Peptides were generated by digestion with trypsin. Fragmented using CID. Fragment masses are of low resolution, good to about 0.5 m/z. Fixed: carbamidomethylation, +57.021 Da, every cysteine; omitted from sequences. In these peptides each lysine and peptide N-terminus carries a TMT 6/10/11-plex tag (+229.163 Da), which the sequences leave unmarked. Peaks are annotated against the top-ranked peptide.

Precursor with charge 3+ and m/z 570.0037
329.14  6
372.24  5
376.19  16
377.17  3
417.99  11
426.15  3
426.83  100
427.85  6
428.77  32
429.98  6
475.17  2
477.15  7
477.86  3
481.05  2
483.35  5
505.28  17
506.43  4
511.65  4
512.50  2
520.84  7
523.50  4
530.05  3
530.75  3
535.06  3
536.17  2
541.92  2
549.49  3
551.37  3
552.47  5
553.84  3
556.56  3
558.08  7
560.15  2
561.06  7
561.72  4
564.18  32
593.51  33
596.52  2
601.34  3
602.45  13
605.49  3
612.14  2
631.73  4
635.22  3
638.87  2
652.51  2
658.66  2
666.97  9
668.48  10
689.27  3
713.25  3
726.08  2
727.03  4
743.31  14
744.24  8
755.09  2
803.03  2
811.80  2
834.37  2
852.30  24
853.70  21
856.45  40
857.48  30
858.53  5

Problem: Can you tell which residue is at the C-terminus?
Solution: Lysine, i.e. K.

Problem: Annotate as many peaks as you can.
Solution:
m/z 376.19: y1+
m/z 505.28: y2+
m/z 668.48: y3+
m/z 852.30: y5+
m/z 426.83: y5++
m/z 743.31: b5+
m/z 856.45: b6+
m/z 428.77: b6++
m/z 602.45: b9++
m/z 666.97: b10++
m/z 593.51: b9-H2O++
m/z 564.18: precursor-H2O+++
m/z 377.17: y1+ iso1
m/z 506.43: y2+ iso1
m/z 744.24: b5+ iso1

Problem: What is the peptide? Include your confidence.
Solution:
1. DATLLLPSYEK | very strong

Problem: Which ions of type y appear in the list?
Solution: y1, y2, y3 and y5.

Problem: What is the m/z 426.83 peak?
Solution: Peak at m/z 426.83, assigned y5++: the last 5 residues (PSYEK), charge 2+.

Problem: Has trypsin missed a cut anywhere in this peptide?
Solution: None were missed.